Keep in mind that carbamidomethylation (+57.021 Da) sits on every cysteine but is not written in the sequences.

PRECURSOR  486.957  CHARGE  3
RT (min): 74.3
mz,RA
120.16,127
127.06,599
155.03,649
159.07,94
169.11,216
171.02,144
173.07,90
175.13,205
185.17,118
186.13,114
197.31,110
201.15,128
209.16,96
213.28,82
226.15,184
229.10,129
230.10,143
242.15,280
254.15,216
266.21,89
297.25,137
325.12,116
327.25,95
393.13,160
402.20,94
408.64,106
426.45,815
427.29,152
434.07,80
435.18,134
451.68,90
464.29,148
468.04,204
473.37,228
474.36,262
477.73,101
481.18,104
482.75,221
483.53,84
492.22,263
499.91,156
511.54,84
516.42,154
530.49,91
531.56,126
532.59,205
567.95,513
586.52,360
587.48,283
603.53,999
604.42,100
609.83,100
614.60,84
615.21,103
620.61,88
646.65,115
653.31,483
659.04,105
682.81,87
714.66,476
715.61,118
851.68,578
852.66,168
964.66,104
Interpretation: GPVAAVLHQLAGGLR - 99%
Molecular formula: C65H111N21O17
Calculated mass: 1457.8467 Da
Explained intensity: 58%
Cleavages seen: 10 of 14
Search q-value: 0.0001
Protein: Inosine-5'-monophosphate dehydrogenase (guaB, A0A1S1P243)
Stretches of unproven order: G1-P2, Q9-L10, G12-L14
Peak annotations:
  175.13 y1
  402.20 y4
  473.37 y5
  714.66 y7
  851.68 y8
  426.45 y8^2
  964.66 y9
  482.75 y9^2
  532.59 y10^2
  567.95 y11^2
  603.53 y12^2
  653.31 y13^2
  155.03 b2
  254.15 b3
  325.12 b4
  327.25 y3-18
  127.06 a2
  226.15 a3
  586.52 y6 or b13^2
  481.18 prec-18^3
  715.61 y7 iso1
  852.66 y8 iso1

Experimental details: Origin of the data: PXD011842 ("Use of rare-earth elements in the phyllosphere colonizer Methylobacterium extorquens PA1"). The sample analysed here came from Methylorubrum extorquens PA1. Sample details: strain: PA1; material: bacterial cells. The protease used was trypsin. The fragmentation method was HCD, and the measurements were made on Orbitrap Fusion. Fragment m/z values are accurate only to about 0.5.